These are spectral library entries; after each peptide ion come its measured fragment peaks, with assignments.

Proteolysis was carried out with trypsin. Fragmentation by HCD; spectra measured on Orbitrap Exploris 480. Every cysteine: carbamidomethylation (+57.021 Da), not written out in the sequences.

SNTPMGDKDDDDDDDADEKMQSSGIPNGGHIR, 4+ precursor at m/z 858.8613
129.103 / 6
153.103 / 1
157.062 / 4
164.481 / 1
167.084 / 1
174.089 / 1 <a2>
175.120 / 4 <y1>
184.072 / 1 <b2-H2O>
184.109 / 1 <internal-PN-CO>
185.057 / 3 <b2-NH3>
201.107 / 1
202.083 / 26 <b2>
212.105 / 4 <internal-PN>
216.100 / 3 <internal-NT>
234.110 / 1
257.126 / 4
258.110 / 2
260.108 / 2 <internal-MQ>
275.136 / 2 <a3>
285.122 / 1 <b3-H2O>
286.106 / 2 <b3-NH3>
286.125 / 2 <internal-PMG>
288.205 / 1 <y2>
303.132 / 10 <b3>
312.140 / 2
327.180 / 2 <y6(2+)>
363.203 / 2
366.701 / 3
367.192 / 8 <y7-NH3(2+)>
375.706 / 57 <y7(2+)>
401.152 / 3 <internal-PMGD>
429.866 / 1
432.250 / 3 <y8(2+)>
460.274 / 2
482.288 / 1 <y4>
539.308 / 12 <y5>
576.294 / 1 <internal-PNGGHI>
604.278 / 1
636.320 / 2 <y6-NH3>
653.353 / 16 <y6>
664.323 / 3
723.689 / 4
732.387 / 3 <y14-H2O(2+)>
733.378 / 5 <y7-NH3>
750.406 / 100 <y7>
753.958 / 2
761.266 / 1 <b14(2+)>
805.952 / 2
850.803 / 1
889.829 / 2
899.452 / 2
919.545 / 2
920.517 / 6 <y9>
934.405 / 1
954.845 / 2
956.458 / 2 <y18(2+)>
968.064 / 1
1007.548 / 4 <y10>
1012.420 / 2
1014.480 / 2
1019.370 / 1
1038.436 / 4
1040.392 / 2 <b19(2+)>
1044.109 / 9 <y29(3+)>
1045.424 / 2
1063.395 / 2
1078.461 / 3
1094.578 / 5 <y11>
1104.402 / 2
1106.413 / 2
1125.421 / 3
1134.922 / 4
1169.440 / 1
1169.933 / 3 <b21(2+)>
1175.931 / 2
1176.448 / 3 <b11>
1185.454 / 2
1190.958 / 2
1191.467 / 4
1219.417 / 2
1222.633 / 4 <y12>
1244.524 / 1
1258.956 / 1
1267.969 / 2
1276.469 / 2 <b24-H2O(2+)>
1285.478 / 4 <b24(2+)>
1325.029 / 2
1328.037 / 3
1333.530 / 2 <b25-NH3(2+)>
1334.450 / 3
1353.679 / 4 <y13>
1406.505 / 1 <b13>
1520.514 / 2
1521.538 / 2 <b14>
1822.636 / 2 <b17>
1823.644 / 3 <b17 13C>
1951.686 / 3 <b18>
1968.705 / 2
2381.932 / 1
3425.952 / 1
Confidence: 0.99

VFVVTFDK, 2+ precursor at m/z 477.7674
120.082 / 100 <imm(F)>
129.103 / 8 <y1-H2O>
130.087 / 4 <y1-NH3>
136.077 / 2
147.114 / 12 <y1>
171.150 / 9 <internal-VV-CO>
173.130 / 2 <internal-VT-CO>
199.145 / 9 <internal-VV>
201.125 / 7 <internal-VT>
219.151 / 97 <a2>
221.130 / 5 <internal-TF-CO>
226.120 / 4
244.130 / 4 <y2-H2O>
245.114 / 1 <y2-NH3>
247.146 / 48 <b2>
249.124 / 4 <internal-TF>
262.141 / 29 <y2>
263.104 / 2 <internal-FD>
282.183 / 5 <internal-VVT-H2O>
300.194 / 8 <internal-VVT>
330.183 / 3 <internal-VTF-H2O>
346.214 / 5 <b3>
348.194 / 1 <internal-VTF>
364.152 / 12 <internal-TFD>
391.200 / 1 <y3-H2O>
401.257 / 1
409.211 / 26 <y3>
419.268 / 2
429.252 / 5
447.264 / 2 <internal-FVVT>
463.221 / 4 <internal-VTFD>
492.250 / 2 <y4-H2O>
510.259 / 45 <y4>
544.280 / 1
562.291 / 2
566.260 / 1
579.330 / 2
591.316 / 3 <y5-H2O>
609.328 / 40 <y5>
614.393 / 2
690.389 / 2 <y6-H2O>
708.398 / 57 <y6>
855.467 / 21 <y7>
Confidence: 0.99

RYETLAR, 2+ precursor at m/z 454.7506
127.051 / 9
129.103 / 17
130.087 / 13
136.077 / 15 <imm(Y)>
140.083 / 6
145.062 / 14
147.114 / 14
157.109 / 17 <y1-H2O>
158.093 / 29 <y1-NH3>
173.057 / 15
175.120 / 77 <y1>
177.291 / 5
229.131 / 11 <y2-NH3>
233.130 / 13
244.683 / 5
248.162 / 7
275.151 / 12
349.211 / 13
359.241 / 6 <y3>
416.263 / 5
425.229 / 10
432.741 / 19
446.240 / 100 <precursor-NH3(2+)>
449.218 / 12 <b3>
460.292 / 13 <y4>
462.296 / 7
486.234 / 10
550.263 / 23 <b4>
573.006 / 6
589.334 / 25 <y5>
620.366 / 14
635.357 / 14 <a5>
649.298 / 19
663.351 / 39 <b5>
689.371 / 6
696.869 / 6
706.392 / 31 <a6>
717.359 / 7 <b6-NH3>
734.392 / 42 <b6>
752.399 / 47 <y6>
762.383 / 12
849.453 / 23
850.472 / 6
Confidence: 0.99

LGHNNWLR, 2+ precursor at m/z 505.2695
120.081 / 2
122.072 / 1
129.103 / 1
130.066 / 2
138.067 / 3
143.119 / 2 <a2>
150.067 / 1
155.094 / 2
158.093 / 3 <y1-NH3>
159.093 / 2 <imm(W)>
167.094 / 9 <internal-GH-CO>
170.093 / 3
171.114 / 2 <b2>
175.120 / 28 <y1>
178.062 / 6
195.089 / 21 <internal-GH>
207.089 / 2
218.097 / 2
224.115 / 1 <internal-HN-CO>
229.095 / 2 <internal-NN>
235.084 / 2
246.092 / 2
252.110 / 7 <internal-HN>
264.183 / 2
271.178 / 2 <y2-NH3>
272.173 / 10
280.178 / 3 <a3>
288.204 / 6 <y2>
290.163 / 6 <b3-H2O>
291.121 / 1
301.131 / 1 <internal-NW>
308.173 / 14 <b3>
309.132 / 3 <internal-GHN>
347.677 / 1
366.153 / 1 <internal-HNN>
394.222 / 1 <a4>
403.195 / 1
411.214 / 1
411.706 / 9 <y6-NH3(2+)>
415.175 / 4 <internal-NNW>
416.699 / 1
420.219 / 69 <y6(2+)>
422.216 / 3 <b4>
422.698 / 3
423.174 / 1 <internal-GHNN>
425.703 / 5
431.211 / 17
432.206 / 1
439.725 / 1
440.217 / 8 <y7-NH3(2+)>
448.730 / 35 <y7(2+)>
454.215 / 3
457.259 / 2 <y3-NH3>
474.285 / 8 <y3>
482.762 / 1
487.755 / 3
488.250 / 3
496.267 / 4 <precursor-H2O(2+)>
496.761 / 8 <precursor-NH3(2+)>
519.235 / 1 <b5-NH3>
536.261 / 2 <b5>
552.233 / 2 <internal-HNNW>
571.303 / 3 <y4-NH3>
588.329 / 27 <y4>
609.260 / 1
632.286 / 1
665.320 / 2
668.320 / 2
684.362 / 1
685.346 / 11 <y5-NH3>
694.345 / 2 <a6>
702.373 / 100 <y5>
705.315 / 2 <b6-NH3>
713.341 / 8
722.340 / 3 <b6>
822.409 / 2 <y6-NH3>
839.432 / 10 <y6>
879.428 / 2 <y7-NH3>
896.454 / 16 <y7>
907.424 / 2
Confidence: 0.99

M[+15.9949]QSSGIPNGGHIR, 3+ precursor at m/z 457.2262
136.077 / 4
143.119 / 9
157.062 / 2 <internal-SS-H2O>
165.070 / 33
167.083 / 5
175.072 / 2 <internal-SS>
175.120 / 16 <y1>
184.073 / 2
184.109 / 7
195.077 / 5
195.089 / 1 <internal-GH>
212.104 / 26 <b2-CH4SO>
213.136 / 4 <y3(2+)>
214.083 / 11 <internal-SSG-H2O>
232.094 / 8 <internal-SSG>
241.647 / 2 <y4(2+)>
252.112 / 3 <internal-GGH>
254.079 / 3
258.092 / 2 <b2-H2O>
259.076 / 10 <b2-NH3>
269.127 / 4 <internal-PNG>
270.158 / 7 <y5(2+)>
276.103 / 27 <b2>
281.126 / 2
282.111 / 2
288.205 / 6 <y2>
299.137 / 3 <b3-CH4SO>
299.173 / 3
301.148 / 1
309.121 / 2
309.661 / 4
310.152 / 5
317.184 / 8
318.666 / 2 <y6-NH3(2+)>
325.116 / 3
327.182 / 5 <y6(2+)>
328.099 / 1
343.127 / 3
344.166 / 2
345.124 / 4 <b3-H2O>
345.178 / 3 <internal-SSGI>
352.127 / 2
358.188 / 2
363.136 / 9 <b3>
366.153 / 1 <internal-NGGH>
366.700 / 6
367.193 / 38 <y7-NH3(2+)>
370.139 / 3
375.706 / 78 <y7(2+)>
388.149 / 2
408.154 / 2
408.238 / 2 <y3-NH3>
415.129 / 1
425.180 / 2
425.265 / 6 <y3>
426.164 / 3
428.215 / 4
431.199 / 2
432.158 / 3 <b4-H2O>
443.192 / 7 <b5-CH4SO>
446.181 / 2
454.141 / 3
455.228 / 2
463.208 / 2 <internal-PNGGH>
471.169 / 2
472.153 / 7
482.286 / 9 <y4>
483.222 / 2
489.180 / 14 <b5-H2O>
490.160 / 3 <b5-NH3>
507.190 / 16 <b5>
509.241 / 1
511.254 / 1
522.281 / 3 <y5-NH3>
528.281 / 3
538.262 / 1
539.257 / 2
539.309 / 51 <y5>
556.277 / 10 <b6-CH4SO>
557.242 / 2
574.269 / 2
575.253 / 3
576.295 / 3 <internal-PNGGHI>
585.239 / 2
592.280 / 10 <a6>
602.264 / 4 <b6-H2O>
603.246 / 3 <b6-NH3>
618.316 / 4
619.304 / 3
620.273 / 7 <b6>
636.325 / 15 <y6-NH3>
653.353 / 76 <y6>
663.337 / 2
664.321 / 22
690.372 / 2
732.392 / 3
733.379 / 25 <y7-NH3>
749.410 / 2
750.406 / 100 <y7>
920.511 / 2 <y9>
Confidence: 0.99